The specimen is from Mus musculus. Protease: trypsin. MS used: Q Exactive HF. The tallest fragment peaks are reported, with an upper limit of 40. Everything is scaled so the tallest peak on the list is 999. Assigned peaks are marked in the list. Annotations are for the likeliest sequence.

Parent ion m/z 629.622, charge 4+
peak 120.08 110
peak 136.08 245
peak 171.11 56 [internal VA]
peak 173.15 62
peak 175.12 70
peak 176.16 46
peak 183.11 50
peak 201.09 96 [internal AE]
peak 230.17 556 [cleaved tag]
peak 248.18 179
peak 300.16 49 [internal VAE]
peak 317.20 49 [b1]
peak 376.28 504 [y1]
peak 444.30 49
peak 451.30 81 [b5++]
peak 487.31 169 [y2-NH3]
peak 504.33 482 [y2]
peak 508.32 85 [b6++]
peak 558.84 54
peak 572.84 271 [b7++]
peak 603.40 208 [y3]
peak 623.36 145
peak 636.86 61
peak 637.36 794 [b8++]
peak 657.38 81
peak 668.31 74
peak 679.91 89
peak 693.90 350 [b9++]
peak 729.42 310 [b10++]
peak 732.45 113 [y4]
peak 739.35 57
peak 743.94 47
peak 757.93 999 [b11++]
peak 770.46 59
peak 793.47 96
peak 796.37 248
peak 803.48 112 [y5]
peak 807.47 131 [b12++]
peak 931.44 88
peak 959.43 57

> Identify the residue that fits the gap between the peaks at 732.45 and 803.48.
A residue mass of 71.04, that of alanine (A), matches the observed gap of 71.03.

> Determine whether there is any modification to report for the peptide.
Modified: yes (a TMT 6/10/11-plex tag on the N-terminus, a TMT 6/10/11-plex tag on K4 and a TMT 6/10/11-plex tag on K18).

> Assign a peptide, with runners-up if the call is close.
{"(tmt)-SVGK(tmt)ANEELAGVVAEVQK(tmt)": "almost certain, 99%"}

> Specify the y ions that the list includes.
y1, y2, y3, y4 and y5.

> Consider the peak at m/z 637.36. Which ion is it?
m/z 637.36 corresponds to b8++, i.e. the first 8 residues (SVGKANEE), charge 2+.

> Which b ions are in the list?
b1, b5, b6, b7, b8, b9, b10, b11 and b12.